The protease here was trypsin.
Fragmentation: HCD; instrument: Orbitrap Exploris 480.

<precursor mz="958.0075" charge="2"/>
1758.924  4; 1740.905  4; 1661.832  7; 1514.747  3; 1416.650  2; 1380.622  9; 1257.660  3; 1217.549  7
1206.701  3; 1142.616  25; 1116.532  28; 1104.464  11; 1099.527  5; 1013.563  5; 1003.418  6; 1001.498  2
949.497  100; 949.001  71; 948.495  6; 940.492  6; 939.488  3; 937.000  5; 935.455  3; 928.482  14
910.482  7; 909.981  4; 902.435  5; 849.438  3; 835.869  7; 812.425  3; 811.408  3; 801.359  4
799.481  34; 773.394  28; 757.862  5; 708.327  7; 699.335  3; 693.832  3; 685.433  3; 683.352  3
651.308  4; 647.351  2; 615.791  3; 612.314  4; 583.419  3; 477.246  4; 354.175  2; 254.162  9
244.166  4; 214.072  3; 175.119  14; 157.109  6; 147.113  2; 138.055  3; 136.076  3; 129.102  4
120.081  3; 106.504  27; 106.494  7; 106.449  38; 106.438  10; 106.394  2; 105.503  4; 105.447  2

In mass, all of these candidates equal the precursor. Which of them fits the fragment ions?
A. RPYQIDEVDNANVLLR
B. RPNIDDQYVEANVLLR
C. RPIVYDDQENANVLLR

RPYQIDEVDNANVLLR, candidate A.

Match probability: 99%
What each peak is: Y immonium = 136.076, y1-H2O = 157.109, y1 = 175.119, b2 = 254.162, b10++ = 615.791, b11++ = 651.308, y6 = 685.433, b12-H2O++ = 699.335, b12++ = 708.327, b13++ = 757.862, b6 = 773.394, y7 = 799.481, b7 = 902.435, prec-H2O++ = 949.001, prec-NH3++ = 949.497, b8 = 1001.498, y9 = 1013.563, b9-NH3 = 1099.527, b9 = 1116.532, y10 = 1142.616, y11 = 1257.660, b13 = 1514.747, y14 = 1661.832, b15 = 1740.905, y15 = 1758.924